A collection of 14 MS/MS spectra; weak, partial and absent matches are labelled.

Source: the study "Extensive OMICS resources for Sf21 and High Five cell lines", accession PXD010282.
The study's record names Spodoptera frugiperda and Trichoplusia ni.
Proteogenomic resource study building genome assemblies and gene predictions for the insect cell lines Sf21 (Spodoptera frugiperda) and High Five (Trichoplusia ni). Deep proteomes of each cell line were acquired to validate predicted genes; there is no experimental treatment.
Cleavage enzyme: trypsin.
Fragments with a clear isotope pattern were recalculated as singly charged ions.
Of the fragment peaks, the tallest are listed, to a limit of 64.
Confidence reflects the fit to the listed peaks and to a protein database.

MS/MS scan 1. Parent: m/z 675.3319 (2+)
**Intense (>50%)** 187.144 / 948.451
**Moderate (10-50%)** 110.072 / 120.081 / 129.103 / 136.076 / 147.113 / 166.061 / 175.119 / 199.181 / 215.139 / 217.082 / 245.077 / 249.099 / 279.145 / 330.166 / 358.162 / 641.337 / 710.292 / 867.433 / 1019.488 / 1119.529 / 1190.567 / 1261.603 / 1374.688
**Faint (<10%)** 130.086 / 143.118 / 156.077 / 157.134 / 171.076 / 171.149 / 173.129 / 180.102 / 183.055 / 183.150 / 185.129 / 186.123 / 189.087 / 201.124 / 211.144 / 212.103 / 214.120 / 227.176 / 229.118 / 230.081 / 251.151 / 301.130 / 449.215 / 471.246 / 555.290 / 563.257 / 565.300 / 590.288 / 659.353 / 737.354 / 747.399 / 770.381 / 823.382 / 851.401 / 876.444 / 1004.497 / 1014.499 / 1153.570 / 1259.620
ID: TDIAPNFHFMR with an M+1 precursor (near certain, 99%)
PTMs: none | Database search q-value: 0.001
Fragment matches: imm(H) = 110.072 | imm(F) = 120.081 | y_1 = 175.119 | a_2 = 189.087 | b_2 = 217.082 | b_3 = 330.166 | y_4 = 590.288 | y_5 = 737.354 | y_6 = 851.401 | y_7 = 948.451 | y_8 = 1019.488

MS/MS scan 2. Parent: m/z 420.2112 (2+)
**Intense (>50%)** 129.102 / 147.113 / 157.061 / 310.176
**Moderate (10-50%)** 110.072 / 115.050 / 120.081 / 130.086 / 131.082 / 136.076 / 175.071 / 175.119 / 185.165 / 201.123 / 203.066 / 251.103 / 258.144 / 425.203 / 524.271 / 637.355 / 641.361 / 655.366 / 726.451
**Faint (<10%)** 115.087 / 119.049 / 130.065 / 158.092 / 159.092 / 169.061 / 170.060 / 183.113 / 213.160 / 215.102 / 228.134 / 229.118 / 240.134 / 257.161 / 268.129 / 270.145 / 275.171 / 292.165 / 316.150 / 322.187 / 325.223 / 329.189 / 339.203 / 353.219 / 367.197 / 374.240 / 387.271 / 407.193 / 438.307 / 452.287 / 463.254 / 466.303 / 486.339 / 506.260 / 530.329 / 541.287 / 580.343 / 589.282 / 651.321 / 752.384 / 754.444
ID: SDIVDYK (very likely, 85%)
PTMs: none
Fragment matches: y_1-H2O = 129.102 | y_1-NH3 = 130.086 | imm(Y) = 136.076 | y_1 = 147.113 | a_2 = 175.071 | int. IV-CO = 185.165 | int. DI-CO = 201.123 | b_2 = 203.066 | int. IV = 213.160 | int. VD = 215.102 | int. DI = 229.118 | y_2-H2O = 292.165 | y_2 = 310.176 | b_3 = 316.150 | y_3-H2O = 407.193 | y_3 = 425.203 | y_4-H2O = 506.260 | y_4 = 524.271 | y_5 = 637.355 | y_6 = 752.384

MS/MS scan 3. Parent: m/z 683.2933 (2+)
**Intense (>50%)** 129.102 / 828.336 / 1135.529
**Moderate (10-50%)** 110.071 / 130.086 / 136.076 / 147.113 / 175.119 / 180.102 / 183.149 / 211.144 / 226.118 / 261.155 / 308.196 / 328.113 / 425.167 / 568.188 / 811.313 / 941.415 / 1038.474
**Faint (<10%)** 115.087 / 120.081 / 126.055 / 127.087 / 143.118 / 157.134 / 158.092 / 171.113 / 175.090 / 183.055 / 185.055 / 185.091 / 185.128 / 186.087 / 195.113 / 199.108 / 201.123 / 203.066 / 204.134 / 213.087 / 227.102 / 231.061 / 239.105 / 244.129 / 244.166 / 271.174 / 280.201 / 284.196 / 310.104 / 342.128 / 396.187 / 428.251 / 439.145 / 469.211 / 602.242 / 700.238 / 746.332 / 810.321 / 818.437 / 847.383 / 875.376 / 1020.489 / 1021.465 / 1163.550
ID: DDPPLPEDD[Dehydrated]ENK (toss-up, 40%) or DDPPLPED[Dehydrated]DENK (long shot, 35%) or DDPPLPEDDE[Dehydrated]NK (long shot, 15%)
Fragment matches for the first candidate: y_1-H2O = 129.102 | y_1-NH3 = 130.086 | y_1 = 147.113 | int. PL-CO = 183.149 | int. DP-CO = 185.091 | int. PP = 195.113 | int. PE-CO = 199.108 | a_2 = 203.066 | int. PL = 211.144 | int. DP = 213.087 | int. PE = 227.102 | b_2 = 231.061 | y_2-NH3 = 244.129 | y_2 = 261.155 | int. PPL = 308.196 | b_3-H2O = 310.104 | b_3 = 328.113 | int. PED = 342.128 | b_4 = 425.167 | int. PEDD[Dehydrated] = 439.145 | int. PEDD[Dehydrated]E = 568.188 | y_5 = 602.242 | b_7-H2O = 746.332 | y_7-H2O = 810.321 | y_7-NH3 = 811.313 | y_7 = 828.336 | y_8 = 941.415 | y_9 = 1038.474 | y_10 = 1135.529

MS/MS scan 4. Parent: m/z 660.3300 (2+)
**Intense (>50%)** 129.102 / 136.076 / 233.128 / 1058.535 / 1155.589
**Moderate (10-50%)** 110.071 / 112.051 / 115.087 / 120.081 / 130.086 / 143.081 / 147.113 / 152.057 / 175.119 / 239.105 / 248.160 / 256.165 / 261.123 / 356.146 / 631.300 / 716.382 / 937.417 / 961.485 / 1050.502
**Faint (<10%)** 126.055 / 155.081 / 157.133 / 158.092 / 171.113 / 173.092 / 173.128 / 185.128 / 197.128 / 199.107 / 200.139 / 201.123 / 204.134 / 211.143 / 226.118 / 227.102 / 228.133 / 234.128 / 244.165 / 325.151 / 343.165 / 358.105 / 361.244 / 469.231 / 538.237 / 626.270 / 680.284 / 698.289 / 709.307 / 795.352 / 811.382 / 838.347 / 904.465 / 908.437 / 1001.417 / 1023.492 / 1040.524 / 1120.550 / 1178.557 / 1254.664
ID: YPPGSTPEEITK with an M+1 precursor (near certain, 99%)
PTMs: none | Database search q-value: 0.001
Fragment matches: y_1-H2O = 129.102 | y_1-NH3 = 130.086 | imm(Y) = 136.076 | y_1 = 147.113 | int. PG = 155.081 | int. TP-CO = 171.113 | int. TP = 199.107 | int. PE = 227.102 | a_2 = 233.128 | y_2 = 248.160 | b_2 = 261.123 | int. PEE = 356.146 | y_3 = 361.244 | int. PEEI = 469.231 | y_6 = 716.382 | y_8 = 904.465 | y_9 = 961.485 | y_10-H2O = 1040.524 | y_10 = 1058.535 | y_11 = 1155.589

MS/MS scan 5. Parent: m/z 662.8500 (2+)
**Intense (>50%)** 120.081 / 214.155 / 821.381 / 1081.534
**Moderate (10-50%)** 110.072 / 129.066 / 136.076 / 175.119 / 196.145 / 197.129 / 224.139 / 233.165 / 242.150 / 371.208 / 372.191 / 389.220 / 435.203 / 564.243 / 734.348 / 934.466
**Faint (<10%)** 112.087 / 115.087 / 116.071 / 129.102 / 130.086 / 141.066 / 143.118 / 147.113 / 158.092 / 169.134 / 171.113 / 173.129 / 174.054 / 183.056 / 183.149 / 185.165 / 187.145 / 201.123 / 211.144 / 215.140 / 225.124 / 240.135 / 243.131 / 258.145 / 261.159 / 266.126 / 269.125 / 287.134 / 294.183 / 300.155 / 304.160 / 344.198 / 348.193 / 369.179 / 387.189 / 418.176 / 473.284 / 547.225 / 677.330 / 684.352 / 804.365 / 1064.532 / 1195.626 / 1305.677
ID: QLFLSGIEMER with an M+2 precursor (very likely, 90%)
PTMs: none | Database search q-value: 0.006
Fragment matches: imm(R-NH3) = 112.087 | imm(F) = 120.081 | int. GI-CO = 143.118 | y_1-NH3 = 158.092 | int. GI = 171.113 | int. LS-CO = 173.129 | y_1 = 175.119 | int. LS = 201.123 | a_2 = 214.155 | b_2-H2O = 224.139 | b_2-NH3 = 225.124 | int. LF-CO = 233.165 | int. LSG-H2O = 240.135 | b_2 = 242.150 | int. LSG = 258.145 | int. LF = 261.159 | y_2-NH3 = 287.134 | int. GIE = 300.155 | y_2 = 304.160 | int. FLS = 348.193 | b_3-H2O = 371.208 | b_3-NH3 = 372.191 | int. SGIE = 387.189 | b_3 = 389.220 | y_3-NH3 = 418.176 | y_3 = 435.203 | y_4-NH3 = 547.225 | y_4 = 564.243 | y_5 = 677.330 | y_6 = 734.348 | y_7-NH3 = 804.365 | y_7 = 821.381 | y_8 = 934.466 | y_9 = 1081.534

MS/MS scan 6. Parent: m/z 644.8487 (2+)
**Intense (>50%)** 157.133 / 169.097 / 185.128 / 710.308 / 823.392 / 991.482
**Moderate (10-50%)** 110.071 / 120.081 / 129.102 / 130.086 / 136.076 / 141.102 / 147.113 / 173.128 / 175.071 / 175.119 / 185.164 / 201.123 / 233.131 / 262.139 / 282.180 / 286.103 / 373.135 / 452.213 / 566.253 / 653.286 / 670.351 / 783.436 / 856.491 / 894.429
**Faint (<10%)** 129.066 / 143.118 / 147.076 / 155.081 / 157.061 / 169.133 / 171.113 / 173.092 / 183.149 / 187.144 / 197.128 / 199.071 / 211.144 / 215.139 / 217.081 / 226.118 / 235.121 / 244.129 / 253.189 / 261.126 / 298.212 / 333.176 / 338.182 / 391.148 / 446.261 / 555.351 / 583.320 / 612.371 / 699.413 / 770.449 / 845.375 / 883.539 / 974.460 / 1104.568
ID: ALLPAIGSNW[Trp->Kynurenin]DK (very likely, 90%)
PTMs: oxidation to kynurenine on W10 | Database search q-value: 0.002
Fragment matches: y_1-H2O = 129.102 | y_1-NH3 = 130.086 | int. PA-CO = 141.102 | int. IG-CO = 143.118 | y_1 = 147.113 | a_2 = 157.133 | int. PA = 169.097 | int. IG = 171.113 | int. LP-CO = 183.149 | b_2 = 185.128 | int. LP = 211.144 | y_2-H2O = 244.129 | y_2 = 262.139 | int. LPA = 282.180 | b_3 = 298.212 | y_3 = 452.213 | y_4 = 566.253 | y_5 = 653.286 | y_6 = 710.308 | y_7 = 823.392 | y_8 = 894.429 | y_9-NH3 = 974.460 | y_9 = 991.482 | y_10 = 1104.568

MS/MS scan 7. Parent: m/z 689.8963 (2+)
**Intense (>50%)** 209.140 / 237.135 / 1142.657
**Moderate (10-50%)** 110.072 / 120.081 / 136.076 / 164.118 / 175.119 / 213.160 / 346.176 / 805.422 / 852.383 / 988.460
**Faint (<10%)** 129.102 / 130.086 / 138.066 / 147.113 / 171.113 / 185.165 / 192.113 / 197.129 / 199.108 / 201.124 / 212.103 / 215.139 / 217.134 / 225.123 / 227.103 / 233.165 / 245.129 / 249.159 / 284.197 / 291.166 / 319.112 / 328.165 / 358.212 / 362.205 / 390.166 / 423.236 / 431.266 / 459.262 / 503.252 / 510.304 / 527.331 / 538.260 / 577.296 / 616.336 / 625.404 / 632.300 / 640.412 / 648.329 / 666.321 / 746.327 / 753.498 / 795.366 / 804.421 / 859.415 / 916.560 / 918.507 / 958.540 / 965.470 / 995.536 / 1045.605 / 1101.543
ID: HVPEYLLPAALR (near certain, 99%)
PTMs: none | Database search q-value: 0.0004
Fragment matches: imm(H) = 110.072 | imm(Y) = 136.076 | y_1 = 175.119 | int. VP = 197.129 | int. PE-CO = 199.108 | a_2 = 209.140 | int. PE = 227.103 | b_2 = 237.135 | int. PEY = 390.166 | int. PEYL = 503.252 | y_5-NH3 = 510.304 | y_5 = 527.331 | int. PEYLL = 616.336 | y_6 = 640.412 | y_7 = 753.498 | y_8 = 916.560 | y_9 = 1045.605 | y_10 = 1142.657

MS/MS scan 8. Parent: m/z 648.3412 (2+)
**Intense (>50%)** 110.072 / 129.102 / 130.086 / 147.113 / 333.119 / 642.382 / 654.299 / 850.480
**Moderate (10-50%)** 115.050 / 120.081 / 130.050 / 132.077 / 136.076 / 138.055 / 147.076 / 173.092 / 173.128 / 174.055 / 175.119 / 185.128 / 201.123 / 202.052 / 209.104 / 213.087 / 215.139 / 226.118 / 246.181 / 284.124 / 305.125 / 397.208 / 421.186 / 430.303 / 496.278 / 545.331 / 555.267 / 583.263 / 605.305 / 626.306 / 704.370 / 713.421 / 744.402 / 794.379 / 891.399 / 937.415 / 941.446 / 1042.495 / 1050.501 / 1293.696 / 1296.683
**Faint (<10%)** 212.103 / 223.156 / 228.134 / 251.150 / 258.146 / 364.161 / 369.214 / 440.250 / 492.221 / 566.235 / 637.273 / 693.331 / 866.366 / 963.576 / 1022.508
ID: NW[Dioxidation]IHAPDALVK (very likely, 90%)
PTMs: dioxidation on W2 | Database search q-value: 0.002
Fragment matches: imm(H) = 110.072 | y_1-H2O = 129.102 | y_1-NH3 = 130.086 | y_1 = 147.113 | int. AL = 185.128 | int. HA = 209.104 | int. PD = 213.087 | int. IH-CO = 223.156 | y_2 = 246.181 | int. IH = 251.150 | int. APD = 284.124 | a_2 = 305.125 | b_2 = 333.119 | int. PDAL = 397.208 | int. HAPD = 421.186 | y_4 = 430.303 | int. PDALV = 496.278 | y_5 = 545.331 | a_4 = 555.267 | b_4-NH3 = 566.235 | b_4 = 583.263 | a_5 = 626.306 | b_5-NH3 = 637.273 | y_6 = 642.382 | b_5 = 654.299 | y_7 = 713.421 | y_8 = 850.480 | b_8 = 937.415 | a_9 = 1022.508 | b_9 = 1050.501

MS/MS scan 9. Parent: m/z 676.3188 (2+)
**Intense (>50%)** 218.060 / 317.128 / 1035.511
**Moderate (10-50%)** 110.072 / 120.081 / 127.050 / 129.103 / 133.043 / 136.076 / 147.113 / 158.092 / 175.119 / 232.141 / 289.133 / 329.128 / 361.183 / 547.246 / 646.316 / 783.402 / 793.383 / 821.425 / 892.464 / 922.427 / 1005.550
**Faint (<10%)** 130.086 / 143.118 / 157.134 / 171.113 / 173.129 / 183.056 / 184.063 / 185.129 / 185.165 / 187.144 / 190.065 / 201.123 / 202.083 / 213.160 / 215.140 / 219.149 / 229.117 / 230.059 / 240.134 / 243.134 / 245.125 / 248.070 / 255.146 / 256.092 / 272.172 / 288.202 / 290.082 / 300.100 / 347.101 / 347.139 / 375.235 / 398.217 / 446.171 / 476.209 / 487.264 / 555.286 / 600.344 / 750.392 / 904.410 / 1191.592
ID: C[Carbamidomethyl]GVLEFVADEGR (near certain, 99%)
PTMs: carbamidomethylation on C1 | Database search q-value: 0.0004
Fragment matches: imm(F) = 120.081 | a_1 = 133.043 | int. VA-CO = 143.118 | y_1-NH3 = 158.092 | int. VA = 171.113 | y_1 = 175.119 | int. VL-CO = 185.165 | a_2 = 190.065 | int. VL = 213.160 | int. LE-CO = 215.140 | b_2 = 218.060 | y_2 = 232.141 | int. LE = 243.134 | a_3 = 289.133 | b_3 = 317.128 | y_3 = 361.183 | y_4 = 476.209 | y_5 = 547.246 | y_6 = 646.316 | y_7 = 793.383 | y_8-H2O = 904.410 | y_8 = 922.427 | y_9 = 1035.511 | y_11 = 1191.592

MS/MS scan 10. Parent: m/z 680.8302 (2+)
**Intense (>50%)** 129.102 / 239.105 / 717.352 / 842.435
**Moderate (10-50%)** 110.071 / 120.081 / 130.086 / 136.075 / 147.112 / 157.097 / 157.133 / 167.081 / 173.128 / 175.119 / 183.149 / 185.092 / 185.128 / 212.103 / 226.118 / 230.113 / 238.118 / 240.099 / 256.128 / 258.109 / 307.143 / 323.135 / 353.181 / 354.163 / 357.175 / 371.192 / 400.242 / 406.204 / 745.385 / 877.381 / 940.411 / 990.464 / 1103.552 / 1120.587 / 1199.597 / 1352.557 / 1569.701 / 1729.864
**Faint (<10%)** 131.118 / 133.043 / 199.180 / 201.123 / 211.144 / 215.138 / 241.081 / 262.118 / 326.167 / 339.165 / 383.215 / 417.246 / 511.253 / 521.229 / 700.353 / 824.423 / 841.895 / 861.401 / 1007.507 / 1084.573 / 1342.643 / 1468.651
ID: QEIIC[Carbamidomethyl]PVDSSGR (near certain, 99%)
PTMs: carbamidomethylation on C5 | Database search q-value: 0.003
Fragment matches: imm(C(cam)) = 133.043 | y_1 = 175.119 | a_2 = 230.113 | b_2-H2O = 240.099 | b_2-NH3 = 241.081 | b_2 = 258.109 | b_3-H2O = 353.181 | b_3-NH3 = 354.163 | b_3 = 371.192 | y_4 = 406.204 | y_5 = 521.229 | y_7 = 717.352 | y_8 = 877.381 | y_9 = 990.464 | y_10 = 1103.552

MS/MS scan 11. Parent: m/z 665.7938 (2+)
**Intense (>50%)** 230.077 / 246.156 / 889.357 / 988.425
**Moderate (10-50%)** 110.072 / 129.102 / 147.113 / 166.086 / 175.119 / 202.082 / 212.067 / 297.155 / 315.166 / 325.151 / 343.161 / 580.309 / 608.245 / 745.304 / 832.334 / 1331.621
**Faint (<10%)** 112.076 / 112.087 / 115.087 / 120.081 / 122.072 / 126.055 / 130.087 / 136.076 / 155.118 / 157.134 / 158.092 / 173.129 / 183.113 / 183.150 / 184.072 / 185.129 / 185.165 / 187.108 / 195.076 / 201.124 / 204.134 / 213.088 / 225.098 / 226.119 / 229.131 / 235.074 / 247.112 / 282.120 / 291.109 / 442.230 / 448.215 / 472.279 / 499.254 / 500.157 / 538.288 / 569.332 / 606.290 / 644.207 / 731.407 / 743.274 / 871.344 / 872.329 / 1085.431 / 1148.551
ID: [Formyl]-GGSIVGSHC[Carbamidomethyl]SDAR (very likely, 85%)
PTMs: formylation on the N-terminus and carbamidomethylation on C9 | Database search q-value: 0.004
Fragment matches: imm(H) = 110.072 | imm(R-NH3) = 112.087 | y_1-NH3 = 158.092 | int. SI-CO = 173.129 | y_1 = 175.119 | int. SI-H2O = 183.113 | int. SI = 201.124 | a_3 = 202.082 | b_3-H2O = 212.067 | int. SH = 225.098 | y_2-NH3 = 229.131 | b_3 = 230.077 | y_2 = 246.156 | int. GSH = 282.120 | a_4 = 315.166 | b_4-H2O = 325.151 | b_4 = 343.161 | b_5 = 442.230 | y_4 = 448.215 | b_6 = 499.254 | int. HC[Carbamidomethyl]SD = 500.157 | y_5 = 608.245 | y_6 = 745.304 | y_7 = 832.334 | y_8-H2O = 871.344 | y_8-NH3 = 872.329 | y_8 = 889.357 | y_9 = 988.425 | b_11 = 1085.431

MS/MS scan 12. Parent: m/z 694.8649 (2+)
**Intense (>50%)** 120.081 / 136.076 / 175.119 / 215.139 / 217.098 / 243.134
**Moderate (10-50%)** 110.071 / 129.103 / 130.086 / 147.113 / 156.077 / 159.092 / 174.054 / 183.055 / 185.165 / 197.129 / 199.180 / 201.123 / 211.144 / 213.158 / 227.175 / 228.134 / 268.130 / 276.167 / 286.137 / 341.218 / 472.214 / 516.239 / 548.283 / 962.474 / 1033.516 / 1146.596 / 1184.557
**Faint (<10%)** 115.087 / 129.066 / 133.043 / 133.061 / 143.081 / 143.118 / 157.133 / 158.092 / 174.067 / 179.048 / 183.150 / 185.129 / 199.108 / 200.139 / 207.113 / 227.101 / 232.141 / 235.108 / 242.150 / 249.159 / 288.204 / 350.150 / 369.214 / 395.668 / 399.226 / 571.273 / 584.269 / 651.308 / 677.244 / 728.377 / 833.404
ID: IEIASFYW[Trp->Kynurenin]SLR (very likely, 85%)
PTMs: oxidation to kynurenine on W8 | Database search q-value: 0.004
Fragment matches: imm(F) = 120.081 | imm(Y) = 136.076 | int. IA-CO = 157.133 | y_1-NH3 = 158.092 | imm(W) = 159.092 | y_1 = 175.119 | int. IA = 185.129 | int. SL = 201.123 | int. SF-CO = 207.113 | a_2 = 215.139 | int. SF-H2O = 217.098 | int. SF = 235.108 | b_2 = 243.134 | y_2 = 288.204 | y_4-NH3 = 548.283 | y_5 = 728.377 | y_7 = 962.474 | y_8 = 1033.516 | y_9 = 1146.596

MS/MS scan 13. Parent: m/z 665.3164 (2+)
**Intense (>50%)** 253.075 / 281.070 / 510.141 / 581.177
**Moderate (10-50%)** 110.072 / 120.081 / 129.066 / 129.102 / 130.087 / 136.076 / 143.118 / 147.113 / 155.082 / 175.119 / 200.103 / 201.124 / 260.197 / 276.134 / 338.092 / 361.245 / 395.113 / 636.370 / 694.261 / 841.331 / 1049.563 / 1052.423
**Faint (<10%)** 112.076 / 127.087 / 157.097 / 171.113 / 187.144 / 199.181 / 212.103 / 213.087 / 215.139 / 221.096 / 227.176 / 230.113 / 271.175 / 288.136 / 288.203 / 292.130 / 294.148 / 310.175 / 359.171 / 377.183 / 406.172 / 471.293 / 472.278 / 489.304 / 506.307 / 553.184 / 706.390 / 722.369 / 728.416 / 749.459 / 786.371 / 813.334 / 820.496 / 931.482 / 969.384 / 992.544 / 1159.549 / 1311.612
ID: C[Pyro-carbamidomethyl]HGGDALFQTLK (likely, 75%)
Fragment matches: imm(H) = 110.072 | imm(F) = 120.081 | y_1-H2O = 129.102 | y_1-NH3 = 130.087 | y_1 = 147.113 | int. TL-CO = 187.144 | int. QT-H2O = 212.103 | int. TL = 215.139 | int. QT = 230.113 | a_2 = 253.075 | y_2 = 260.197 | int. FQ = 276.134 | b_2 = 281.070 | b_3 = 338.092 | int. FQT-H2O = 359.171 | y_3 = 361.245 | int. FQT = 377.183 | b_4 = 395.113 | y_4-H2O = 471.293 | y_4-NH3 = 472.278 | y_4 = 489.304 | b_5 = 510.141 | a_6 = 553.184 | b_6 = 581.177 | y_5 = 636.370 | b_7 = 694.261 | y_6 = 749.459 | a_8 = 813.334 | y_7 = 820.496 | b_8 = 841.331 | b_9 = 969.384 | y_9 = 992.544 | y_10 = 1049.563 | b_10-H2O = 1052.423

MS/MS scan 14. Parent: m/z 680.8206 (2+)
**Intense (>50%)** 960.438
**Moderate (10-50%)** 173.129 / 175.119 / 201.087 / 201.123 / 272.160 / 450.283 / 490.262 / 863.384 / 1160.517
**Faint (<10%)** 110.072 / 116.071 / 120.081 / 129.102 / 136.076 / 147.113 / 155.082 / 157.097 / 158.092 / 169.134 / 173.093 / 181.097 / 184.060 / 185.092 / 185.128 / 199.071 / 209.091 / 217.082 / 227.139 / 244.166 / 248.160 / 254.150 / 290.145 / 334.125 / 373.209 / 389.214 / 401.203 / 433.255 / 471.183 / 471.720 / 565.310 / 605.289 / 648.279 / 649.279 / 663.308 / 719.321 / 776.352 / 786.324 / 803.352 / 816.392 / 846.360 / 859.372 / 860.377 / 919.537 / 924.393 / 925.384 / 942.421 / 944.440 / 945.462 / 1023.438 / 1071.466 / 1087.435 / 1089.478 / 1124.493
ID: SLAEPSGNDTVDR (near certain, 99%)
PTMs: none | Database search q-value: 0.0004
Fragment matches: int. PS-CO = 157.097 | y_1-NH3 = 158.092 | int. AE-CO = 173.093 | a_2 = 173.129 | y_1 = 175.119 | int. PS = 185.092 | int. LA = 185.128 | int. DT-H2O = 199.071 | int. AE = 201.087 | b_2 = 201.123 | int. DT = 217.082 | a_3 = 244.166 | b_3-H2O = 254.150 | b_3 = 272.160 | y_2 = 290.145 | a_4 = 373.209 | y_3 = 389.214 | b_4 = 401.203 | int. PSGND = 471.183 | y_9-H2O²⁺ = 471.720 | y_4 = 490.262 | y_5 = 605.289 | y_7 = 776.352 | y_8-NH3 = 846.360 | y_8 = 863.384 | y_9-H2O = 942.421 | y_9 = 960.438 | y_10-H2O = 1071.466 | y_10 = 1089.478 | y_11 = 1160.517